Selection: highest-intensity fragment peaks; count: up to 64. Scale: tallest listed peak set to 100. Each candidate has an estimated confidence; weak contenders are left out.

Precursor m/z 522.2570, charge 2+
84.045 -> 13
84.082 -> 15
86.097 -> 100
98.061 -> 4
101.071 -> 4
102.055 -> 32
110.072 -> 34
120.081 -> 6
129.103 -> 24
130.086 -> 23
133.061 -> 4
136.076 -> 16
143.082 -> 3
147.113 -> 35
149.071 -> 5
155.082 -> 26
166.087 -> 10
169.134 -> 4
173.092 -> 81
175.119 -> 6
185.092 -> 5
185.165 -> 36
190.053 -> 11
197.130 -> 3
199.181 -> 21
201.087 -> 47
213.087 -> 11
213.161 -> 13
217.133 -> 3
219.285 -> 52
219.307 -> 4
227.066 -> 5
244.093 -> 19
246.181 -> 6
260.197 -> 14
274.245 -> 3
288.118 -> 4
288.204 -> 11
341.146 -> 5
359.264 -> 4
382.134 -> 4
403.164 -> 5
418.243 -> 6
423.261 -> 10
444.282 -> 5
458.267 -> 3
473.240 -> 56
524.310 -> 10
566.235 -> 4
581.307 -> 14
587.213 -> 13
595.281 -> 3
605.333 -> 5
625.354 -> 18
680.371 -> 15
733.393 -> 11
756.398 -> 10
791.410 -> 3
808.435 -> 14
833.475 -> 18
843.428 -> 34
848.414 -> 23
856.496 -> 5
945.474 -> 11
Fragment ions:
ion	m/z
y1	147.113
y2	260.197
y3	423.261
y4	524.310
y5	625.354
y6	756.398
y7	843.428
b2	201.087
b3	288.118
y1-18	129.103
y1-17	130.086
a2	173.092
imm. E-18	84.045
imm. K-17	84.082
imm. L/I	86.097
imm. E	102.055
imm. Y	136.076
Candidates, best first: {"AESMTTYLK": "99%"}
Modified residues: none
Molecular formula: C45H74N10O16S
Error: -1.0 ppm
Cleavages seen: 7 of 8
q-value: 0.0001
Protein: MIP03875p (nw, C3KGN2)
Precursor neutral mass: 1042.499 Da
Residues whose order the peaks leave open: A1-E2
Likely interfering peptide: VPDQMDIVK (2+), giving b2 197.130, y2 246.181, y3 359.264, y5 605.333, y6 733.393, y7 848.414, y8 945.474

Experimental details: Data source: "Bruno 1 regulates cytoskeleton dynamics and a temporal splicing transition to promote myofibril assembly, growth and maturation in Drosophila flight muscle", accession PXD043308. The specimen is from Drosophila melanogaster. The sample: material: flight muscle. The sample was digested using trypsin. Mass spectrometer Q Exactive HF, fragmentation HCD.